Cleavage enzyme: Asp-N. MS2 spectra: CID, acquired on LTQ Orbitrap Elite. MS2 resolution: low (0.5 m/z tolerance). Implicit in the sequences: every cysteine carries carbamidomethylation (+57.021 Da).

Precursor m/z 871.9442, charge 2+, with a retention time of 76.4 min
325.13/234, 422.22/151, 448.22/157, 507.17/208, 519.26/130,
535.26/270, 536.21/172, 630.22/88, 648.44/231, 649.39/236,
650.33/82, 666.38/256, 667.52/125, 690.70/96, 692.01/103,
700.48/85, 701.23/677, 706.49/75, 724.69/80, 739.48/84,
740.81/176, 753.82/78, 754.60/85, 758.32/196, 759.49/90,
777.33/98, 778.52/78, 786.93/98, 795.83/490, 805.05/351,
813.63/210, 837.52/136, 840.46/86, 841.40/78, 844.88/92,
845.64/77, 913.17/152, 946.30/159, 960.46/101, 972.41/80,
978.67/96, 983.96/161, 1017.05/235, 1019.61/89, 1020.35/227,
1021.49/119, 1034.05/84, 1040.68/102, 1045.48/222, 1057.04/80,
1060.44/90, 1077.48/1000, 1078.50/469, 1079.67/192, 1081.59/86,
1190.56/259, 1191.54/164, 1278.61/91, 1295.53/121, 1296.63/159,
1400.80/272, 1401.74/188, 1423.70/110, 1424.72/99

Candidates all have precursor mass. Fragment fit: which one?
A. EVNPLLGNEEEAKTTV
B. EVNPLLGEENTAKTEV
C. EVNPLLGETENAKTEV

Final answer: A, EVNPLLGNEEEAKTTV.

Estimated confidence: 0.99
Fragment ions:
ion	m/z
b3-H2O	325.13
b4-H2O	422.22
y4	448.22
y5	519.26
b5-H2O	535.26
y6 or b6-H2O	648.44
b6-NH3	649.39
b6-NH3+i	650.33
b6	666.38
b6+i	667.52
y13²⁺	701.23
b7-NH3	706.49
b14-H2O²⁺	753.82
y7	777.33
b8	837.52
y9	1020.35
y9+i	1021.49
y10-NH3	1060.44
y10	1077.48
y10+i	1078.50
y11	1190.56
y11+i	1191.54
b12-NH3	1278.61
b12	1295.53
y13	1400.80
y13+i	1401.74
b13	1423.70
b13+i	1424.72